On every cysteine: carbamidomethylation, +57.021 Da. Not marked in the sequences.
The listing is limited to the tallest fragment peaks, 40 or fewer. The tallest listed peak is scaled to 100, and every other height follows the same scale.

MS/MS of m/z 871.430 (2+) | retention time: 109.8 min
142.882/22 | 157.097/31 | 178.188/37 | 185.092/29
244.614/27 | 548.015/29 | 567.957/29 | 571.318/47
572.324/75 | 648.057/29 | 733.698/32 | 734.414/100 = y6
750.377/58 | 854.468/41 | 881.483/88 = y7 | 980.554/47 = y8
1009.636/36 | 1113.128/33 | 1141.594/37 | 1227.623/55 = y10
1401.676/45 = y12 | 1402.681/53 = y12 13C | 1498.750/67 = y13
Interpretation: SGVPSSSCVFPTFTLR [90%]
Elemental formula: C77H120N20O24S | Calculated monoisotopic mass: 1740.8505 Da | Bonds covered: 6 of 15 | Protein match: Rho GTPase-activating protein 39 (ARHGAP39, Q9C0H5) | Protein positions: 671-686 | Taxon: Homo sapiens

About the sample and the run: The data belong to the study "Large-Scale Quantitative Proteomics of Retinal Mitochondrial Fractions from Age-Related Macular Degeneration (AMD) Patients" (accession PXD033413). The sample derives from Homo sapiens. The sample: material: retinal pigment epithelium, organelle-enriched fraction; clinical group: no AMD (Minnesota Grading System stage 1). The proteins had been digested by trypsin. The data come from Orbitrap Fusion Lumos.